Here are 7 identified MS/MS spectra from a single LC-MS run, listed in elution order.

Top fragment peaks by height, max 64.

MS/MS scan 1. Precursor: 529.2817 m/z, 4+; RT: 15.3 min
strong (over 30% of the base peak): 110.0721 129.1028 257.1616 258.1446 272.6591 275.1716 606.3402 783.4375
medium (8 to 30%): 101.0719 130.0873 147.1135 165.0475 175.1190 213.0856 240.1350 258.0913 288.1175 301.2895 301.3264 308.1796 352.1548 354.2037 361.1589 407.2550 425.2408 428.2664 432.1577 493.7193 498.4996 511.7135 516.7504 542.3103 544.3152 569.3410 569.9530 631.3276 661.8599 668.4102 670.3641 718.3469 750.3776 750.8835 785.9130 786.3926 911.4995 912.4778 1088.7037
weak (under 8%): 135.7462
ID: RLHHAC[+57.0215]QGAPVLRPSVC[+57.0215]R 0.90
Error: +3.7 ppm
Observed mass: 2113.098 Da
Order not shown by the fragments: R1-H3, G8-A9, P10-C17
Ion assignments:
  110.0721 immonium H
  606.3402 y11^2
  272.6591 b4^2
  542.3103 y9^2
  750.8835 y13^2+i
  750.3776 y13^2
  175.1190 y1
  569.9530 y15^3
  407.2550 b3
  670.3641 y12^2
  308.1796 b5^2
  785.9130 y14^2
  544.3152 b4
  661.8599 b12-H2O^2
  101.0719 immonium Q

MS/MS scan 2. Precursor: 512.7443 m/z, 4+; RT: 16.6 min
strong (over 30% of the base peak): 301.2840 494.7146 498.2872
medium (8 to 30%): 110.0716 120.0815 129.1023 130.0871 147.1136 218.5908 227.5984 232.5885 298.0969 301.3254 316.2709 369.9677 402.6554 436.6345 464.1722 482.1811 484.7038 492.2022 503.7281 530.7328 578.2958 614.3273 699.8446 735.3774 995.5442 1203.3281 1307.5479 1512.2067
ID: HC[+57.0215]PSPAGDAC[+57.0215]PGRPLEAQK 0.90
Error: +5.7 ppm
Observed mass: 2046.948 Da
Order not shown by the fragments: H1-C2, P3-S4, P5-A6, G7-A9, P11-Q18
Ion assignments:
  498.2872 y9^2
  699.8446 y13^2
  482.1811 b4
  298.0969 b2
  129.1023 y1-H2O
  464.1722 b4-H2O
  130.0871 y1-NH3
  147.1136 y1
  995.5442 y9
  578.2958 y10^2
  402.6554 b8-H2O^2
  110.0716 immonium H
  232.5885 b4-H2O^2

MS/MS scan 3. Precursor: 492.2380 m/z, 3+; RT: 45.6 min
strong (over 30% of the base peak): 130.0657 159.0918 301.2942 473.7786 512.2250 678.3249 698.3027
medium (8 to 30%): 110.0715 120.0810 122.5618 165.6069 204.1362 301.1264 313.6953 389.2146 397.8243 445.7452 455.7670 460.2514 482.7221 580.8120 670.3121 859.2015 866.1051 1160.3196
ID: HYGPGWVSMANAGK 0.99
Error: +6.7 ppm
Observed mass: 1473.692 Da
Order not shown by the fragments: H1-Y2, G3-G5, S8-M9, N11-A12, G13-K14
Ion assignments:
  678.3249 y7
  159.0918 immonium W
  698.3027 b6
  512.2250 b5
  670.3121 a6
  204.1362 y2
  110.0715 immonium H
  460.2514 y5
  389.2146 y4
  301.1264 b2

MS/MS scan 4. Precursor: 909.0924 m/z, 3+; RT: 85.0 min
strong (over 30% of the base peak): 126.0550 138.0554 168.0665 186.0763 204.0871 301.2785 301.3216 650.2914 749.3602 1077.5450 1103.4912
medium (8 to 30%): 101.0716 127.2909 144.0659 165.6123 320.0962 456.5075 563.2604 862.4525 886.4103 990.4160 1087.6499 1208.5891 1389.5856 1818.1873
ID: SDDSSRNEVISAQQMSQIVSC[+57.0215]EVR 0.90
Error: +4.1 ppm
Observed mass: 2724.255 Da
Order not shown by the fragments: S1-V9, S11-Q14, S16-Q17, C21-R24
Ion assignments:
  1103.4912 b10
  749.3602 y6
  1077.5450 y9
  650.2914 y5
  862.4525 y7
  1208.5891 y10
  563.2604 y4
  101.0716 immonium Q
  990.4160 b9

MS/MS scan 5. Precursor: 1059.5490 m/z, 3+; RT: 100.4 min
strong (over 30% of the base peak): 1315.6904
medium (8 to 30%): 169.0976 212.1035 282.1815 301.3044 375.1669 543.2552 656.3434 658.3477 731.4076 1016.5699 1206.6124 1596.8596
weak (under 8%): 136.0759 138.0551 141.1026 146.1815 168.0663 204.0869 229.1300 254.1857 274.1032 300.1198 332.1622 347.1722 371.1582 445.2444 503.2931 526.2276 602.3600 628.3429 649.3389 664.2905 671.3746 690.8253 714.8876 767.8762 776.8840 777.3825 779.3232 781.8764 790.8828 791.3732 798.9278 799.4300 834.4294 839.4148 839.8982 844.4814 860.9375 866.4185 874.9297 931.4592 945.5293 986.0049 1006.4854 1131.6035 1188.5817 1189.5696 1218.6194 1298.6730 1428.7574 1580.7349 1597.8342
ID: VNSAYQDKVSLPNYPAIPSDATLEVQSLR picked at isotope +1 0.90
Observed mass: 3175.625 Da (M+1 peak)
Order not shown by the fragments: V1-L11, P12-Y14, P15-A16, Q26-R29
Ion assignments:
  1315.6904 y12
  169.0976 int(PA)
  658.3477 y12^2
  212.1035 int(PN)
  375.1669 int(PNY)
  282.1815 int(PAI)
  1596.8596 y15
  543.2552 int(PNYPA)
  1016.5699 y9
  731.4076 y6
  300.1198 int(PSD)
  602.3600 y5
  136.0759 immonium Y
  945.5293 y8
  844.4814 y7
  781.8764 b14-NH3^2
  332.1622 int(YPA)
  141.1026 int(PA-CO)
  799.4300 y15^2+i
  1188.5817 b11-NH3
  1131.6035 y10
  503.2931 y4
  445.2444 int(YPAI)
  1298.6730 y12-NH3
  798.9278 y15^2
  1218.6194 y11
  714.8876 y13^2
  1428.7574 y13
  649.3389 y12-H2O^2
  986.0049 y18^2
  274.1032 int(SDA)

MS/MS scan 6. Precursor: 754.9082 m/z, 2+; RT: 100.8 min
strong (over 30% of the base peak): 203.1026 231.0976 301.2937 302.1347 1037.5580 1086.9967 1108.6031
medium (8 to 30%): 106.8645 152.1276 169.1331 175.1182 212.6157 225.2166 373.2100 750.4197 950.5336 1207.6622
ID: TEAVASSLYDILAR 0.99
Error: +9.0 ppm
Observed mass: 1507.802 Da
Order not shown by the fragments: T1-E2, S7-L8, Y9-A13
Ion assignments:
  1108.6031 y10
  302.1347 b3
  231.0976 b2
  1037.5580 y9
  203.1026 a2
  1207.6622 y11
  750.4197 y6
  950.5336 y8
  175.1182 y1

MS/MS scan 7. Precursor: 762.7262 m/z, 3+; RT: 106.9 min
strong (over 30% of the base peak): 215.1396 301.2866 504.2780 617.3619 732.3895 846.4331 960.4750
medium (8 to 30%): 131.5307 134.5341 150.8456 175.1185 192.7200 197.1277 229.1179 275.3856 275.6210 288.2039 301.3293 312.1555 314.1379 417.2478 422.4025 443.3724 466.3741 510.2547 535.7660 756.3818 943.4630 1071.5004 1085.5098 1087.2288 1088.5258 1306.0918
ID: EISPDTTLLDLQNNDISELR 0.90
Error: +7.9 ppm
Observed mass: 2285.157 Da
Order not shown by the fragments: E1-L11
Ion assignments:
  215.1396 a2
  504.2780 y4
  960.4750 y8
  846.4331 y7
  617.3619 y5
  732.3895 y6
  175.1185 y1
  1071.5004 y9-NH3
  312.1555 b3-H2O
  229.1179 int(LD)
  1088.5258 y9
  535.7660 y9-H2O^2
  417.2478 y3
  288.2039 y2

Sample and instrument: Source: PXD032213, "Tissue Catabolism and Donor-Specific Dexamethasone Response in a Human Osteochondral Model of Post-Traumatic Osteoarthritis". Organism(s): Homo sapiens. Proteolytic enzyme: trypsin. Instrument used: Q Exactive HF-X. Fragmentation used: HCD.